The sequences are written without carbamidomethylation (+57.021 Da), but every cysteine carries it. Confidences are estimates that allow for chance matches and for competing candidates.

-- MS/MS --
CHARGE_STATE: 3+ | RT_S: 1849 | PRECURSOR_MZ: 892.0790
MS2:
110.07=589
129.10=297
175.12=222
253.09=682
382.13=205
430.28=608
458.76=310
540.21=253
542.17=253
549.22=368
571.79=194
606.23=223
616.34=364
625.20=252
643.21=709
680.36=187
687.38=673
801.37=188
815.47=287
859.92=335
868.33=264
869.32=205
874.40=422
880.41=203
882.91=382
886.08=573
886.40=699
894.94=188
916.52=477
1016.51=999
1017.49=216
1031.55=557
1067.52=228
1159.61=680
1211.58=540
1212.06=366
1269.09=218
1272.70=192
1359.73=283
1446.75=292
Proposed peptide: HDECTPQQTMSSIQDTKAADIAAR (confidence 0.99)
Calculated mass: 2673.2123 Da
Precursor mass error: +1.1 ppm
Explained intensity: 81%
Observed mass: 2673.215 Da
Stretches of unproven order: P6-Q7, Q8-T9, A19-D20, I21-A23
Identified fragments: 110.07 = imm H | 175.12 = y(1) | 253.09 = b(2) | 382.13 = b(3) | 430.28 = y(4) | 458.76 = y(9)^2 | 540.21 = b(9)-H2O^2 | 542.17 = b(4) | 549.22 = b(9)^2 | 571.79 = y(11)-NH3^2 | 606.23 = b(10)-NH3^2 | 616.34 = y(6) | 625.20 = b(5)-H2O | 643.21 = b(5) | 680.36 = y(13)^2 | 687.38 = y(7) | 815.47 = y(8) | 868.33 = b(7) | 886.08 = precursor-H2O^3 | 886.40 = precursor-NH3^3 | 894.94 = y(17)-H2O^2 | 916.52 = y(9) | 1016.51 = y(19)^2 | 1031.55 = y(10) | 1159.61 = y(11) | 1211.58 = y(22)^2 | 1269.09 = y(23)^2 | 1272.70 = y(12) | 1359.73 = y(13) | 1446.75 = y(14)

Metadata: Sample details: run type: standard. Peptide fragmentation: HCD. The sample consists of synthetic peptides.